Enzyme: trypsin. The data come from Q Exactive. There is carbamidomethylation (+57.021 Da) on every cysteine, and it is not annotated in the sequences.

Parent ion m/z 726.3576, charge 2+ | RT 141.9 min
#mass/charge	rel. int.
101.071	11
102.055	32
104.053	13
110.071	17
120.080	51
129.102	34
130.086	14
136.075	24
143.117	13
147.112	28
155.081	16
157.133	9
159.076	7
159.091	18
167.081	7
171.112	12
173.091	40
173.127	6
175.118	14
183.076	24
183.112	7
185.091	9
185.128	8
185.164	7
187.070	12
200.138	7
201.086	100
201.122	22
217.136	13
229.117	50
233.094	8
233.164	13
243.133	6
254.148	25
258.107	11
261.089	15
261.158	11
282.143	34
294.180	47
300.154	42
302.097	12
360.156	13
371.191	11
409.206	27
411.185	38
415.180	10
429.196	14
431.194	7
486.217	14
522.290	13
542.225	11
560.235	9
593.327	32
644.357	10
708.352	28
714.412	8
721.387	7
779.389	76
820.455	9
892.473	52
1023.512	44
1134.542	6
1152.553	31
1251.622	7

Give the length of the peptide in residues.
13 amino acid residues.

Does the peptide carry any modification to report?
Modifications to report: none.

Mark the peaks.
147.112	y1
294.180	y2
409.206	y3
522.290	y4
593.327	y5
708.352	y6
779.389	y7
892.473	y8
1023.512	y9
1152.553	y10
1251.622	y11
201.086	b2
300.154	b3
429.196	b4
560.235	b5
129.102	y1-H2O
130.086	y1-NH3
1134.542	y10-H2O
183.076	b2-H2O
282.143	b3-H2O
411.185	b4-H2O
542.225	b5-H2O
102.055	a1
173.091	a2
143.117	int(AV-CO)
157.133	int(IA-CO)
159.076	int(AD-CO)
171.112	int(AV)
185.128	int(IA)
187.070	int(AD)
201.122	int(VE-CO)
229.117	int(VE)
233.094	int(EM-CO)
258.107	int(ADA)
261.089	int(EM)
360.156	int(VEM)
371.191	int(IADA)
415.180	int(DALD)
431.194	int(AVEM)
104.053	imm M
120.080	imm F

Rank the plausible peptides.
- EAVEMIADALDFK: 99%